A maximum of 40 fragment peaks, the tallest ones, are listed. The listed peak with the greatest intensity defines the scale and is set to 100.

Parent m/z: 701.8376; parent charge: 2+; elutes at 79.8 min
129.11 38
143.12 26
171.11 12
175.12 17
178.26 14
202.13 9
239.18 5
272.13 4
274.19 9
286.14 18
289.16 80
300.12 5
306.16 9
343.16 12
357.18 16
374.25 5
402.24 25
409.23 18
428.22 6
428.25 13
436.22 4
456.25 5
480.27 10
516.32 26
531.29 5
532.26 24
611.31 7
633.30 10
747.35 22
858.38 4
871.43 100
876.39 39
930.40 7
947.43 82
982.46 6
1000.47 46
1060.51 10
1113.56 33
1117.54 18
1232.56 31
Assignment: AVDGLAENTPEMR, 99%
Calculated monoisotopic mass: 1401.6558 Da
Intensity explained: 58%
Bonds covered: 10 of 12
Protein: Hypothetical conserved protein (RHE_CH03343, Q2K4Y0)
Position in protein: 11-23
Species: Rhizobium etli
Measured neutral mass: 1401.661 Da
Order not fixed by the main ion series: A1-V2, P10-E11
Interpreted peaks: 175.12 y1, 306.16 y2, 532.26 y4, 633.30 y5, 747.35 y6, 876.39 y7, 947.43 y8, 1060.51 y9, 1117.54 y10, 1232.56 y11, 171.11 b2, 286.14 b3, 343.16 b4, 456.25 b5, 871.43 b9, 858.38 y7-H2O, 930.40 y8-NH3, 143.12 a2, 428.25 a5, 357.18 internal DGLA, 428.22 internal LAEN

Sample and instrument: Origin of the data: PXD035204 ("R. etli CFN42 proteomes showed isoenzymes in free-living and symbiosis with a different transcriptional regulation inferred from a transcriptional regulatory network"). The origin of the sample is Rhizobium etli CFN 42. Experimental condition: strain: CFN42; material: bacteroids from root nodules; setting: symbiosis with Phaseolus vulgaris; time: 18 days post-inoculation. Proteolysis: trypsin. Precursors were fragmented using HCD; instrument: LTQ.